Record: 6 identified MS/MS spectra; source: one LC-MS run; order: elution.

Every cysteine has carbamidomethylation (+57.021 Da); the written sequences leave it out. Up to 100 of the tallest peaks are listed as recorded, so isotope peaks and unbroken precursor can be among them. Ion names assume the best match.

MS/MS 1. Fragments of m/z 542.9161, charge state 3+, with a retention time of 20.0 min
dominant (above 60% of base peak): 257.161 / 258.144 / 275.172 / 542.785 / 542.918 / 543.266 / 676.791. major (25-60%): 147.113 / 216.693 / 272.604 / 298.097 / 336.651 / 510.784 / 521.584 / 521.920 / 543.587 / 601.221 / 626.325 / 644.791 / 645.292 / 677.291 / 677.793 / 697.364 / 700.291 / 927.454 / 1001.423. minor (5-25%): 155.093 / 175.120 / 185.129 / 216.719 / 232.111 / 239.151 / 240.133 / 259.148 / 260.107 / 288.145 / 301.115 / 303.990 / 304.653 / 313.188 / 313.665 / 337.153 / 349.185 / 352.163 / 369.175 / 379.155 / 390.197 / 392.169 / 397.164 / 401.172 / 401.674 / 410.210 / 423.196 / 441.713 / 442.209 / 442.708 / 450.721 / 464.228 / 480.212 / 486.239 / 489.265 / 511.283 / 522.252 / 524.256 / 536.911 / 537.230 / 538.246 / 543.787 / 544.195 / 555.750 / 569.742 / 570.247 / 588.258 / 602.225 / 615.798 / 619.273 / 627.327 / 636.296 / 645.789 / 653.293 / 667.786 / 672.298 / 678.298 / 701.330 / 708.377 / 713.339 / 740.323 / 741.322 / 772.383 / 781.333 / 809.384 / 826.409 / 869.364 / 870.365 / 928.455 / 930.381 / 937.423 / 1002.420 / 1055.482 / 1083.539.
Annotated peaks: 258.144 = y_2-17 | 676.791 = b_12(2+) | 257.161 = y_2-18 | 542.918 = p(3+) | 275.172 = y_2 | 677.291 = b_12(2+) M+1 | 927.454 = y_8 | 521.920 = p-64(3+) M+1 | 298.097 = b_2 | 601.221 = b_5 | 521.584 = p-64(3+) | 626.325 = y_5 | 677.793 = b_12(2+) M+2 | 697.364 = y_6 | 1001.423 = b_9 | 147.113 = y_1 | 700.291 = b_6 | 272.604 = b_4(2+) | 928.455 = y_8 M+1 | 569.742 = b_10(2+) | 390.197 = y_3 | 826.409 = y_7 | 397.164 = b_3 | 522.252 = p-64(3+) M+2 | 570.247 = b_10(2+) M+1 | 489.265 = y_4 | 423.196 = internal-AHVD | 401.172 = b_7(2+) | 352.163 = internal-HVD | 636.296 = b_6-64 | 369.175 = a_3 | 232.111 = internal-CV-28 | 602.225 = b_5 M+1 | 349.185 = y_6(2+) | 301.115 = b_5(2+) | 1083.539 = y_10 | 930.381 = b_8 | 313.665 = y_5(2+) | 809.384 = y_7-17 | 464.228 = y_8(2+) | 937.423 = b_9-64 | 379.155 = b_3-18 | 1002.420 = b_9 M+1 | 401.674 = b_7(2+) M+1 | 536.911 = p-18(3+) | 627.327 = y_5 M+1 | 259.148 = y_2-17 M+1 | 667.786 = b_12-18(2+) | 619.273 = b_11(2+) | 678.298 = b_12(2+) M+3 | 392.169 = b_7-18(2+) | 260.107 = internal-CV | 672.298 = a_6 | 615.798 = y_11(2+)
Candidate: HCVM(ox)GVTEAHVDQK (high)
Mass error: -1.6 ppm | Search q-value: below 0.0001

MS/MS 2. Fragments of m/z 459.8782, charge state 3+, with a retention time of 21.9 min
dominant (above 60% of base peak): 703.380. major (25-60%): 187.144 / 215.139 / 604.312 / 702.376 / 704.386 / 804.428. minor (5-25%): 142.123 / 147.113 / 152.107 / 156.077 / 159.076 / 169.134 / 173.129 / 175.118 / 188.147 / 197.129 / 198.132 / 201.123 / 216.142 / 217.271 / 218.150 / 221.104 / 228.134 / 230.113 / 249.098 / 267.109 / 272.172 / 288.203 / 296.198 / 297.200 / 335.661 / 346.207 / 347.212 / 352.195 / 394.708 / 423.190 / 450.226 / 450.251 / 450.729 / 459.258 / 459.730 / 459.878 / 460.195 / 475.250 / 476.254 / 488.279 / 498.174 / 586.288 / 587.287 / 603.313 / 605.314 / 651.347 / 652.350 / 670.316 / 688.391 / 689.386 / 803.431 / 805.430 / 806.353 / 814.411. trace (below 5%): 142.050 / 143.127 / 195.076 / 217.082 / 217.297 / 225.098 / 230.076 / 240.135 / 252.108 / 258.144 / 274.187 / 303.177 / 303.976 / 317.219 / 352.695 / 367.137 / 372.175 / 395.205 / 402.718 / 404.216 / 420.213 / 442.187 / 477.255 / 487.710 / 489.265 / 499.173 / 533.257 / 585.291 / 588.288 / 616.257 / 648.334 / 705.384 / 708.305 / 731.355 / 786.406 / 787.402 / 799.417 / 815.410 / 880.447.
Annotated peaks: 147.113 = y_1 | 459.878 = p(3+) | 498.174 = b_4 | 670.316 = y_6 | 335.661 = y_6(2+) | 423.190 = b_7(2+) | 367.137 = b_3 | 708.305 = b_6 | 487.710 = b_8(2+) | 533.257 = y_5 | 404.216 = y_4 | 616.257 = b_11(2+) | 499.173 = b_4 M+1 | 880.447 = y_8 | 252.108 = b_2
Candidate: HNDMPIHEAADK (fairly high)
Mass error: -1.1 ppm | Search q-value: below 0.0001 | Protein match: Ubiquitin protein ligase E3 component n-recognin 4 (UBR4, A0AAA9TU63)
Probable co-eluting peptide: LTVQEGAAK [z=2] - 215.139 = b_2 | 218.150 = y_2 | 346.207 = y_4 | 475.250 = y_5 | 603.313 = y_6 | 702.376 = y_7

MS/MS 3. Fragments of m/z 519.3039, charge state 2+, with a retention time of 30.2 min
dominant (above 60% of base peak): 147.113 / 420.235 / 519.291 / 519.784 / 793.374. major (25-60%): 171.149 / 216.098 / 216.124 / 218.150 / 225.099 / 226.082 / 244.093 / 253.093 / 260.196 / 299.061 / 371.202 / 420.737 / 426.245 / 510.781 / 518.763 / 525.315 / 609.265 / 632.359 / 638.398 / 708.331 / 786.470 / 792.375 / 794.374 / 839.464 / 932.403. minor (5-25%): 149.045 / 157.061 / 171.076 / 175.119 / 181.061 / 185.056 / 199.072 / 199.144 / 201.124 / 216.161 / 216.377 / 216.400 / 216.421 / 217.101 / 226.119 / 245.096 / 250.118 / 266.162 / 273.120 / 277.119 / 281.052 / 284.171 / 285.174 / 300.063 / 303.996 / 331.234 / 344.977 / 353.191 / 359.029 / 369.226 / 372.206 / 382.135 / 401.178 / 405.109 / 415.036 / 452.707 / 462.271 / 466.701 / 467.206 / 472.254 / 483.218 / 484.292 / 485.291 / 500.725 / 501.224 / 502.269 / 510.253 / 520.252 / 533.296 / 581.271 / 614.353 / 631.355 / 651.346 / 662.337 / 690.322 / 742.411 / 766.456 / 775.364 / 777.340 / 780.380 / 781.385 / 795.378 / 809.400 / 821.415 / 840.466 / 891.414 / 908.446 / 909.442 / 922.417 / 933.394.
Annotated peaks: 420.235 = y_7(2+) | 147.113 = y_1 | 839.464 = y_7 | 420.737 = y_7(2+) M+1 | 260.196 = y_2 | 171.149 = a_2 | 614.353 = y_5 | 840.466 = y_7 M+1 | 199.144 = b_2 | 742.411 = y_6
Candidate: VVPQEQPLK (high)
Mass error: +1.5 ppm | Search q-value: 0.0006 | Protein match: Thymocyte selection associated family member 2 (THEMIS2, A0AAA9TDF6)
Probable co-eluting peptide: DHENIVIAK [z=2] - 218.150 = y_2 | 253.093 = b_2 | 331.234 = y_3 | 382.135 = b_3 | 609.265 = b_5 | 708.331 = b_6 | 786.470 = y_7 | 821.415 = b_7

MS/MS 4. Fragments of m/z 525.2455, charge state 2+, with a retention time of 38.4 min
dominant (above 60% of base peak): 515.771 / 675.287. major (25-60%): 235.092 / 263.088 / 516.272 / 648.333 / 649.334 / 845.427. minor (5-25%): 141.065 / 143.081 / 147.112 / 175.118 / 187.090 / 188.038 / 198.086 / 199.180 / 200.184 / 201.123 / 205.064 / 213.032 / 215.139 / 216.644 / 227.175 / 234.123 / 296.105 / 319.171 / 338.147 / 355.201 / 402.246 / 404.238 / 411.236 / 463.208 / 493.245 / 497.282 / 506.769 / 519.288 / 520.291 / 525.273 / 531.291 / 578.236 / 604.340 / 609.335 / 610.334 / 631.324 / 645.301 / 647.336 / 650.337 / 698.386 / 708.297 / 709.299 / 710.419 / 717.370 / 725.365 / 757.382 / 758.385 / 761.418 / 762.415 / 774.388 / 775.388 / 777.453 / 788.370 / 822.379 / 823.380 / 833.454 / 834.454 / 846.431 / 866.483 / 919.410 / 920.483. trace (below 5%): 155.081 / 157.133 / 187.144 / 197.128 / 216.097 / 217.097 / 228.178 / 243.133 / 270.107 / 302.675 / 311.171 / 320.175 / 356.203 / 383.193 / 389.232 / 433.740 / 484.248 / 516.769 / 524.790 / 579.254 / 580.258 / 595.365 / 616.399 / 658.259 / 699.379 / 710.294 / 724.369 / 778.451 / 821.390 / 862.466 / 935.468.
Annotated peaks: 845.427 = y_8 | 774.388 = y_7 | 175.118 = y_1 | 205.064 = b_2 | 846.431 = y_8 M+1 | 717.370 = y_6 | 531.291 = y_5 | 402.246 = y_4 | 141.065 = b_2-64 | 493.245 = p-64(2+) | 775.388 = y_7 M+1
Candidate: GM(ox)AGWEGGIR (fairly high)
Mass error: +0.4 ppm | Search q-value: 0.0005
Probable co-eluting peptide: QSALESLGSR [z=2] - 216.097 = b_2 | 319.171 = y_3 | 519.288 = y_5 | 648.333 = y_6 | 761.418 = y_7

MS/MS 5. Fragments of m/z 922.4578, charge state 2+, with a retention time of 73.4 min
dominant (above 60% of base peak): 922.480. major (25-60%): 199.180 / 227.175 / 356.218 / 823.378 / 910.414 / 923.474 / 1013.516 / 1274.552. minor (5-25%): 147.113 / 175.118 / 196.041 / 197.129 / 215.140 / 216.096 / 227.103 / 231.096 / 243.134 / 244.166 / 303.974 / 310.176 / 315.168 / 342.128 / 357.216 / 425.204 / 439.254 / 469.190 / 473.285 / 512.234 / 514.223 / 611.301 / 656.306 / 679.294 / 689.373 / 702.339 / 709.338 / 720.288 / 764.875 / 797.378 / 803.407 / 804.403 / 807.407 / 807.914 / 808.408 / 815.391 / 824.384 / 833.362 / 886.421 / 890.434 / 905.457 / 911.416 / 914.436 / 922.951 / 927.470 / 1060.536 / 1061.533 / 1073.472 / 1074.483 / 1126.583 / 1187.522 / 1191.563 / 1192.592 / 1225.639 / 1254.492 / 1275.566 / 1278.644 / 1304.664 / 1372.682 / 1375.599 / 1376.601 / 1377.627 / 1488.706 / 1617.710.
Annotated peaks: 356.218 = b_3 | 227.175 = b_2 | 910.414 = y_8 | 1274.552 = y_11 | 823.378 = y_7 | 199.180 = a_2 | 1376.601 = y_12 M+1 | 1375.599 = y_12 | 1275.566 = y_11 M+1 | 824.384 = y_7 M+1 | 1187.522 = y_10 | 512.234 = y_4 | 911.416 = y_8 M+1 | 147.113 = y_1 | 310.176 = y_2 | 611.301 = y_5 | 1073.472 = y_9 | 1617.710 = y_14 | 679.294 = y_12-18(2+) | 425.204 = y_3
Candidate: LLELTSNYSPDVSDYK (fairly high)
Mass error: +6.7 ppm | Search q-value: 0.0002 | Protein match: Coilin (COIL, F1MEL4)

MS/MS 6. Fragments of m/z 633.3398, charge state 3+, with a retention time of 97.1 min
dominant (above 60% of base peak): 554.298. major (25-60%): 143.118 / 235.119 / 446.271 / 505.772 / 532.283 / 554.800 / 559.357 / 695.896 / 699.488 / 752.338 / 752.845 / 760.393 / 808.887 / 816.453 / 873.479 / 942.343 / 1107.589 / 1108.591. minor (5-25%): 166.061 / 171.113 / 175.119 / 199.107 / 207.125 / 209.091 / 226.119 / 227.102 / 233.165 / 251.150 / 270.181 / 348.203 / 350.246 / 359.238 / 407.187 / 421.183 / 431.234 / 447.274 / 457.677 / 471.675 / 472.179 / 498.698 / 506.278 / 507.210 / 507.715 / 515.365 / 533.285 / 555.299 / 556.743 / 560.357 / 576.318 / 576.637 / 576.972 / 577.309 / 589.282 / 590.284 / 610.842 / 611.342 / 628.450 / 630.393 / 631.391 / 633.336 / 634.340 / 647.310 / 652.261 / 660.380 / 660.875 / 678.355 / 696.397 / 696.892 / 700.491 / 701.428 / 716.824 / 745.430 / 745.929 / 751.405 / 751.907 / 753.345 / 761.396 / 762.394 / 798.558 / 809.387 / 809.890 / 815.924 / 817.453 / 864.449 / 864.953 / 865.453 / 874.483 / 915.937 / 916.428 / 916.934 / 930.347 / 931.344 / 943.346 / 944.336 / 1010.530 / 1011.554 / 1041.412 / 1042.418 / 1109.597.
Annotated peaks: 143.118 = a_2 | 699.488 = y_6 | 171.113 = b_2 | 576.637 = y_14(3+) | 576.972 = y_14(3+) M+1 | 628.450 = y_5 | 864.953 = y_14(2+) M+1 | 751.405 = y_12(2+) | 577.309 = y_14(3+) M+2 | 751.907 = y_12(2+) M+1 | 515.365 = y_4 | 633.336 = p(3+) | 864.449 = y_14(2+) | 700.491 = y_6 M+1 | 798.558 = y_7 | 865.453 = y_14(2+) M+2 | 350.246 = y_6(2+) | 815.924 = y_13(2+)
Candidate: GIPEFYDYDVALVRLK (fairly high)
Mass error: -0.5 ppm | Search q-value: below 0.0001 | Protein match: Complement factor B (CFB, P81187)

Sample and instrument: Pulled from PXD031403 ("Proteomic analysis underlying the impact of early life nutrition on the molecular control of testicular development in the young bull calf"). Sample origin: Bos taurus. Conditions of this sample: material: testes parenchyma. Digestion protease: trypsin. For these measurements the instrument was Q Exactive and fragmentation was done by HCD.